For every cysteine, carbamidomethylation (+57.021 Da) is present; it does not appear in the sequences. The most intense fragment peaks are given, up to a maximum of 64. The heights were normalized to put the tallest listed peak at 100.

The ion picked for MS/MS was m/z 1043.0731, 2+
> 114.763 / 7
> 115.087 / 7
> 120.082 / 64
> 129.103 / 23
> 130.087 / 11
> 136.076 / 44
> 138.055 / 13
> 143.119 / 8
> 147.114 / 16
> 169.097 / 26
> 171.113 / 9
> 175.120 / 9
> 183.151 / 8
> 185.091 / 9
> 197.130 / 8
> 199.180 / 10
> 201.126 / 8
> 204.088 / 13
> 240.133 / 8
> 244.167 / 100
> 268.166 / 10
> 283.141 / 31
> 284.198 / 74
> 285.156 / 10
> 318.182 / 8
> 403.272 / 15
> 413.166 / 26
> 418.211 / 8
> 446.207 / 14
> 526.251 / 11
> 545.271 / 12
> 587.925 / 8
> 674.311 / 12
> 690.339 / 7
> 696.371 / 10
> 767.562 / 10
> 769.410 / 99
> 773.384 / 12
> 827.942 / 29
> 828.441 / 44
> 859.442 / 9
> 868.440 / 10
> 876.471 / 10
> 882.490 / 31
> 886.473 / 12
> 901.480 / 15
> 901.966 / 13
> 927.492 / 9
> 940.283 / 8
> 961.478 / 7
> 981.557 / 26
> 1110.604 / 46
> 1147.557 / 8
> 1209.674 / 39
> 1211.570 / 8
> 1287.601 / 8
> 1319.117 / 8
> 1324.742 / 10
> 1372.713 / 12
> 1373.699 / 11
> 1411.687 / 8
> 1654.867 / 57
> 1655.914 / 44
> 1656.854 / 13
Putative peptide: LGIFPANYVEVLPADEIPK [0.99]
Calculated mass: 2084.1194 Da | Matched intensity: 72% | Bond coverage: 11 of 18 | Protein: Vinexin (SORBS3, O60504) | Protein's organism: Homo sapiens
Annotated peaks:
ion	m/z
y_2	244.167
y_7	769.410
b_3	284.198
immonium F	120.082
y_15	1654.867
y_10	1110.604
y_15 2+ 13C	828.441
immonium Y	136.076
y_11	1209.674
internal PAN	283.141
y_8	882.490
y_15 2+	827.942
internal PA	169.097
y_9	981.557
internal PADE	413.166
y_1-H2O	129.103
y_1	147.114
y_16 2+	901.480
internal PANY	446.207
y_12	1372.713
internal PANYV	545.271
internal PANYVE	674.311
y_1-NH3	130.087
internal PADEI	526.251
b_8	876.471
b_7-NH3	696.371
b_2	171.113
b_8-NH3	859.442
internal GIF	318.182
a_2	143.119

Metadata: The sample was prepared from Homo sapiens. Sample details: material: cell line; strain: IGROV1. Protease: trypsin. MS2 fragmentation method: HCD.